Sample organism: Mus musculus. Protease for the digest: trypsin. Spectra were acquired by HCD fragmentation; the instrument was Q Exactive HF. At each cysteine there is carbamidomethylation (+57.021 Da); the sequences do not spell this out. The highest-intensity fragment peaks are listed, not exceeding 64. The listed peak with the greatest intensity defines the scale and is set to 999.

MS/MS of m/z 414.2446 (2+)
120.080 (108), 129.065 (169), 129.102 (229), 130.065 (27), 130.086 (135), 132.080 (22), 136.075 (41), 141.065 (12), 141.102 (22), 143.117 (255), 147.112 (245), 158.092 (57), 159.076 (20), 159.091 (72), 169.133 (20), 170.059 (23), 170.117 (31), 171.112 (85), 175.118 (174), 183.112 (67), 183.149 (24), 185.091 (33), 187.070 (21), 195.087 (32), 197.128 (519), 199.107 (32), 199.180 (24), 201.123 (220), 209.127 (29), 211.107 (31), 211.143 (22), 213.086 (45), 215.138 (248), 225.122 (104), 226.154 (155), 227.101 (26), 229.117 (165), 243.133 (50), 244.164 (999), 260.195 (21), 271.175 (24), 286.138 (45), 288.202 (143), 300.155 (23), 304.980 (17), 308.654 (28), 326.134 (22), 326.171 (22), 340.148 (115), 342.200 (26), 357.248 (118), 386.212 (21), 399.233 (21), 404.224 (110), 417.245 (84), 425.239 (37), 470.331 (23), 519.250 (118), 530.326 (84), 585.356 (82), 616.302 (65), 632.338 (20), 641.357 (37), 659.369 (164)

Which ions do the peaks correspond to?
147.112 y1; 244.164 y2; 357.248 y3; 470.331 y4; 585.356 y5; 243.133 b2; 129.102 y1-H2O; 130.086 y1-NH3; 226.154 y2-H2O; 225.122 b2-H2O; 340.148 b3-H2O; 215.138 a2; 342.200 int(IDL)

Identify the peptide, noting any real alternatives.
EIDLIPK, probability 99%

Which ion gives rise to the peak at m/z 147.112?
The ion y1 gives the peak at m/z 147.112; it corresponds to the last residue (K), charge 1+.